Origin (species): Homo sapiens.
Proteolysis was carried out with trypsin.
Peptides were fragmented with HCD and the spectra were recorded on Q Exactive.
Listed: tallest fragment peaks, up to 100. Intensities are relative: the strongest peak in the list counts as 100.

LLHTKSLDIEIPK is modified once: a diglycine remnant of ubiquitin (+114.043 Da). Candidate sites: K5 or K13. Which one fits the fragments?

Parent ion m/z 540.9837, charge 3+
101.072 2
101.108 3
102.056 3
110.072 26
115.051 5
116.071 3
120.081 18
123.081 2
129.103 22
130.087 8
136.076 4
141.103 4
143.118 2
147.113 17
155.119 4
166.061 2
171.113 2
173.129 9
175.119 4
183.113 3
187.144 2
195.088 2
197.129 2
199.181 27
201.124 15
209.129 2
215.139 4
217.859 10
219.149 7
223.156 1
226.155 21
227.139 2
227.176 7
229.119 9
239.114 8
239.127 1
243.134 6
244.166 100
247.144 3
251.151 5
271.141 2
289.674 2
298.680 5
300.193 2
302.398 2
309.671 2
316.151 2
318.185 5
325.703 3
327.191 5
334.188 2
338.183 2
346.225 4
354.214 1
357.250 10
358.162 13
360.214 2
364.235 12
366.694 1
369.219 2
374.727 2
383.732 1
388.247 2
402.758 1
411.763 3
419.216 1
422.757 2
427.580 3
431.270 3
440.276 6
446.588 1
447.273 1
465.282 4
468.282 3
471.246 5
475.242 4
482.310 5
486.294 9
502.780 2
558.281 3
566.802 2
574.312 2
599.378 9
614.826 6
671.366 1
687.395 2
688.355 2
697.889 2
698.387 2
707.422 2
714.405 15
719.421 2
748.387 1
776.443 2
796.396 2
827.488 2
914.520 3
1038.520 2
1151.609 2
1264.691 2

So it is K5: LLHTK(gg)SLDIEIPK. Localization to K5 is in line with y1 at 147.113, y2 at 244.166 and y6 at 714.405; localization to K13 is not.

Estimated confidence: almost certain
Peak identities:
101.11  K immonium
102.06  E immonium
110.07  H immonium
129.10  y1-H2O
130.09  y1-NH3
147.11  y1
173.13  int SL-CO
183.11  int SL-H2O
199.18  a2
201.12  int SL
215.14  int IE-CO
223.16  int LH-CO
226.16  y2-H2O
227.14  y2-NH3
227.18  b2
229.12  int LD
239.11  int HT
243.13  int IE
244.17  y2
251.15  int LH
300.19  y5²⁺
316.15  int SLD
346.23  b3-H2O
354.21  b5²⁺
357.25  y3
358.16  int DIE
364.24  b3
447.27  b4-H2O
465.28  b4
468.28  y4-H2O
471.25  int LDIE
486.29  y4
502.78  b8-H2O²⁺
599.38  y5
697.89  y11²⁺
698.39  y11²⁺ iso1
707.42  b5
714.41  y6
776.44  b6-H2O
827.49  y7
914.52  y8
1264.69  b10